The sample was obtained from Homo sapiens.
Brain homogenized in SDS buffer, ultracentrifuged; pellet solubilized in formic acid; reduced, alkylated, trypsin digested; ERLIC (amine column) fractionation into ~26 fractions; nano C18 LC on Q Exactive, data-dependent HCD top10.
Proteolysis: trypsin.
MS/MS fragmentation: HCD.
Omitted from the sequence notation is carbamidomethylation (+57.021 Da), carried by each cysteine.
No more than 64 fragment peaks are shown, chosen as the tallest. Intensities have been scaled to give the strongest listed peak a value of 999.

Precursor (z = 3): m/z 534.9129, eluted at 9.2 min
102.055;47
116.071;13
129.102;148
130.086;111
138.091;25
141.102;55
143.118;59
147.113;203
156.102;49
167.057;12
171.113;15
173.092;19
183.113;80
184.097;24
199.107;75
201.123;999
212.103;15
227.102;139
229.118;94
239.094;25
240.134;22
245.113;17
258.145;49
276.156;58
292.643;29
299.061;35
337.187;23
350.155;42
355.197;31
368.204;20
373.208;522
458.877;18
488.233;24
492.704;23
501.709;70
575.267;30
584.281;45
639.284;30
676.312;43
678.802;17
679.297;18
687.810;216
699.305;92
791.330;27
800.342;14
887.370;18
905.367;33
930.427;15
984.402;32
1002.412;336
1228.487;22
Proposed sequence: DLPNRTDDTSDPEK, 99%
Molecular formula: C64H103N19O29; Theoretical neutral mass: 1601.7169 Da; Mass error: -0.0 ppm; From protein: Ryanodine receptor 2 (RYR2, Q92736); Precursor neutral mass: 1601.717 Da; Order not fixed by the main ion series: D1-L2, N4-D8
Fragment ions: y1 147.113 | y2 276.156 | y3 373.208 | y4 488.233 | y5 575.267 | y6 676.312 | y11^2 639.284 | y12^2 687.810 | y12^3 458.877 | b2 229.118 | y1-H2O 129.102 | y1-NH3 130.086 | y2-H2O 258.145 | y3-H2O 355.197 | y12-H2O^2 678.802 | y12-NH3^2 679.297 | a2 201.123 | internal PE-CO 199.107 | internal PN 212.103 | internal PE 227.102 | internal PNR 368.204 | internal PNRTD 584.281 | internal PNRTDD 699.305 | E immonium 102.055